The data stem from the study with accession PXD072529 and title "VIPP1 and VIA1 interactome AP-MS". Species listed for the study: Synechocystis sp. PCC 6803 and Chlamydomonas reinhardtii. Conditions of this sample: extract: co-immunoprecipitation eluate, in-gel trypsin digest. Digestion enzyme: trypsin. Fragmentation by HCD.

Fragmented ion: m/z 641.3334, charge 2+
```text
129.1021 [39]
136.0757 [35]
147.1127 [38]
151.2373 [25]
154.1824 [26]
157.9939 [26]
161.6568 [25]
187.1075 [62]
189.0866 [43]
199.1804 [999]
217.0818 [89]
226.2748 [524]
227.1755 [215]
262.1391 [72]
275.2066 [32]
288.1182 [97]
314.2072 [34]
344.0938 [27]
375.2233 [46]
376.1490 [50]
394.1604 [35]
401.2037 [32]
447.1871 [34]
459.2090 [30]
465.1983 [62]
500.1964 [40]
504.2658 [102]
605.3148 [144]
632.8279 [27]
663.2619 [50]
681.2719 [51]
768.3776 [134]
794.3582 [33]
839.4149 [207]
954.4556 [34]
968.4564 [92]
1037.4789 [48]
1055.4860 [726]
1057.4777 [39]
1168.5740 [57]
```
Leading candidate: LISEAYTEIDK, 99%
Mods: none
Molecular formula: C57H92N12O21
Theoretical neutral mass: 1280.6500 Da
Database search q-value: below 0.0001
Protein: Uncharacterized protein (CHLRE_12g494750v5, A8JDN4)
Taxon: Chlamydomonas reinhardtii
Precursor neutral mass: 1280.652 Da
Peaks accounted for: 147.11 y1 | 262.14 y2 | 375.22 y3 | 504.27 y4 | 605.31 y5 | 768.38 y6 | 839.41 y7 | 968.46 y8 | 1055.49 y9 | 1168.57 y10 | 227.18 b2 | 314.21 b3 | 129.10 y1-H2O | 1037.48 y9-H2O | 199.18 a2 | 189.09 int SE-CO | 217.08 int SE | 288.12 int SEA | 376.15 int YTE-H2O | 394.16 int YTE | 401.20 int ISEA | 459.21 int TEID | 465.20 int EAYT | 136.08 immonium Y